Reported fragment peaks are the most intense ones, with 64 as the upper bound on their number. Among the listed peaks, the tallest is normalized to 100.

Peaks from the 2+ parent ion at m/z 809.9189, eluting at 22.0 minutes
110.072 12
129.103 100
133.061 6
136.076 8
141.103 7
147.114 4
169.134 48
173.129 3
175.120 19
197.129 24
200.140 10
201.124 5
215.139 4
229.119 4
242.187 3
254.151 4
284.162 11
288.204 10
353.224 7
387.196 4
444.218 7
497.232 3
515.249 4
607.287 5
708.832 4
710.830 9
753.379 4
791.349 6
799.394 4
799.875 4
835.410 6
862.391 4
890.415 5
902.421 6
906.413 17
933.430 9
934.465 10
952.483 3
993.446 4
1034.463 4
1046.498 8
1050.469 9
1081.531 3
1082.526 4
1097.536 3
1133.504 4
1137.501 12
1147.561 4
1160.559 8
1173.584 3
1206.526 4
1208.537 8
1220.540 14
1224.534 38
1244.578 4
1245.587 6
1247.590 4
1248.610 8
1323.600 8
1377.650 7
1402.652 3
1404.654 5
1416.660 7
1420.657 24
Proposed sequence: IKETTLAQDDEISR 90%
Precursor mass error: +1.4 ppm; Explained intensity: 10%; Bond coverage: 7 of 13; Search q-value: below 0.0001; Residues the ladder does not order: T5-L6, Q8-S13
Ions assigned: 175.120 [y1], 933.430 [y8], 1248.610 [y11], 1377.650 [y12], 515.249 [y9-NH3^2+], 1147.561 [y10], 862.391 [y7], 753.379 [y13^2+], 242.187 [b2]

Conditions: The digesting enzyme was trypsin. Fragmentation: HCD.